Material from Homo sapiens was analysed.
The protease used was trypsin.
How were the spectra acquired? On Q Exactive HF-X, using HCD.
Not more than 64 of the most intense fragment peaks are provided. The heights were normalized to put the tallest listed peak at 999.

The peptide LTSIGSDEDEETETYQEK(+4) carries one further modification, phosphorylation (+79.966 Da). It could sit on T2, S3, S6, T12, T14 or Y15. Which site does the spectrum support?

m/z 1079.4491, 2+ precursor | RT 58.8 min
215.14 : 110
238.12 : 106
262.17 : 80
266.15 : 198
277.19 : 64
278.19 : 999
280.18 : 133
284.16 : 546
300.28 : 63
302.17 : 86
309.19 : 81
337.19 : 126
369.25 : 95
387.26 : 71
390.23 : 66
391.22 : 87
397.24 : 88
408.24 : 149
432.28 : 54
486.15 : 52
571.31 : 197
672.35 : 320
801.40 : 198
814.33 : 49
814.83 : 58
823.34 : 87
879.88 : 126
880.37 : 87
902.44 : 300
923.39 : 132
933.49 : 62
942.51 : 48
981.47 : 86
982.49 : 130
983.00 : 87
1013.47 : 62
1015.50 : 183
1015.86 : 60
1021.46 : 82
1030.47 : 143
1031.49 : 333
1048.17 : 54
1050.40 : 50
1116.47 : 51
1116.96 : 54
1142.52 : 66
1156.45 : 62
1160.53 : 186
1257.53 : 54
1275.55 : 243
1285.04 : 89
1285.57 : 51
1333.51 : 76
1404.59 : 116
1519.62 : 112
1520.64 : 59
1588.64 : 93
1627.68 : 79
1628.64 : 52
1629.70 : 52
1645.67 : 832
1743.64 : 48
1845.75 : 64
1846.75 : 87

Modification site S6, peptide LTSIGS(ph)DEDEETETYQEK(+4). The evidence from b3 at 302.17 and y14 at 1743.64 fits S6 and not S3. Judged by b2 at 215.14, b3 at 302.17 and y14 at 1743.64, the fit is to S6 and not to T2. What is seen for y7 at 902.44, y8 at 1031.49 and y10 at 1275.55 fits S6 and does not fit T12.

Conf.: 0.99
Peaks accounted for: 215.14 b2; 262.17 y2-H2O; 280.18 y2; 284.16 b3-H2O; 302.17 b3; 390.23 y3-H2O; 391.22 y3-NH3; 397.24 b4-H2O; 408.24 y3; 571.31 y4; 672.35 y5; 801.40 y6; 823.34 y14-H3PO4++; 879.88 y15-H3PO4++; 902.44 y7; 923.39 y16-H3PO4++; 1013.47 y8-H2O; 1030.47 p-H3PO4++; 1031.49 y8; 1142.52 y9-H2O; 1160.53 y9; 1257.53 y10-H2O; 1275.55 y10; 1404.59 y11; 1519.62 y12; 1588.64 y13-H3PO4; 1645.67 y14-H3PO4; 1743.64 y14